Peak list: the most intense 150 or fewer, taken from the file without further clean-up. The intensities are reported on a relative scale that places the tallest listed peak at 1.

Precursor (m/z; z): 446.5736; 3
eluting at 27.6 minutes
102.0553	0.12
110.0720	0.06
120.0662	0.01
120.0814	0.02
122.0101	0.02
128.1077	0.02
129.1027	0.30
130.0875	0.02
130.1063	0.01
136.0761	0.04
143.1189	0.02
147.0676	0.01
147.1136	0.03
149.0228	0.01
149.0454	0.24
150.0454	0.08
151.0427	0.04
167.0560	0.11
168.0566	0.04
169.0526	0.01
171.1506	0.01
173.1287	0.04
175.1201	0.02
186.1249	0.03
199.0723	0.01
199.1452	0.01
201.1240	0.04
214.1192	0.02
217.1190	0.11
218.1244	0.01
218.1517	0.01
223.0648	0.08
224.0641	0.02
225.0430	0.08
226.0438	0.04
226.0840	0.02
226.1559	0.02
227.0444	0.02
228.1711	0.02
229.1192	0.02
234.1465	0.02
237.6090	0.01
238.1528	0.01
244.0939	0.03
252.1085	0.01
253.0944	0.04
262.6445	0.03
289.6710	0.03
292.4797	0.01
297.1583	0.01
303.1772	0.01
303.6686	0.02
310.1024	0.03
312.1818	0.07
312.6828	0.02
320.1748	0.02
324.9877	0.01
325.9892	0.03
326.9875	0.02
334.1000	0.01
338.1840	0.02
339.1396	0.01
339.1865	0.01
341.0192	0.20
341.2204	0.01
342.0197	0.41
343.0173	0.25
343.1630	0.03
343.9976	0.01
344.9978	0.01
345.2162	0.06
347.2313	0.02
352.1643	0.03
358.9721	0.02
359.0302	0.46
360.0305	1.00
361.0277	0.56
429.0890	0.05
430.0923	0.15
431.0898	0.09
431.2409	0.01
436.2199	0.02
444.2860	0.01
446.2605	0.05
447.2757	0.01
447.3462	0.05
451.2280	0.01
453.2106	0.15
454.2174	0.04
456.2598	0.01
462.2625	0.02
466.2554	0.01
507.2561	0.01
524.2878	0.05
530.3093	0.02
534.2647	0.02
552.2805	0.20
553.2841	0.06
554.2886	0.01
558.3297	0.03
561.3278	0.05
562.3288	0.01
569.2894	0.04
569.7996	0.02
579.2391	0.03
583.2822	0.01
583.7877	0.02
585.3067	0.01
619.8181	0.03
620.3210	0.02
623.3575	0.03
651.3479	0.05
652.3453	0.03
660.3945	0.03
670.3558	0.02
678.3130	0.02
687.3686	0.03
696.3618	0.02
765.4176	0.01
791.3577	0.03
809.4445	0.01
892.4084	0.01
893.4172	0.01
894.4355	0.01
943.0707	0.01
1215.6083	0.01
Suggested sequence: SLHDVVENVKPT
Chance of being right: 99%
PTMs: none
Formula: C58H96N16O20
Calculated monoisotopic mass: 1336.6987 Da
Mass error: +0.2 ppm
Explained intensity: 17%
Cleavages seen: 10 of 11
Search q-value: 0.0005
From protein: NAD-dependent malic enzyme, mitochondrial (MAE1, P36013)
Taxon: Saccharomyces cerevisiae
Specificity: one end was not made by the enzyme
Order not shown by the fragments: S1-L2
Peak annotations: 102.0553: y(1)-H2O | 110.0720: imm H | 120.0662: y(1) | 173.1287: a(2) | 201.1240: b(2) | 217.1190: y(2) | 218.1244: y(2) isotope | 320.1748: b(3)-H2O | 338.1840: b(3) | 339.1865: b(3) isotope | 345.2162: y(3) | 444.2860: y(4) | 453.2106: b(4) | 454.2174: b(4) isotope | 524.2878: a(5) | 534.2647: b(5)-H2O | 552.2805: b(5) | 553.2841: b(5) isotope | 554.2886: b(5) 2nd isotope | 558.3297: y(5) | 623.3575: a(6) | 651.3479: b(6) | 652.3453: b(6) isotope | 687.3686: y(6) | 894.4355: b(8)

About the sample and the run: Taxon: Saccharomyces cerevisiae. The sample: material: mitochondria; method: Orbitrap Exploris 480, DDA positive mode. For digestion, trypsin was used.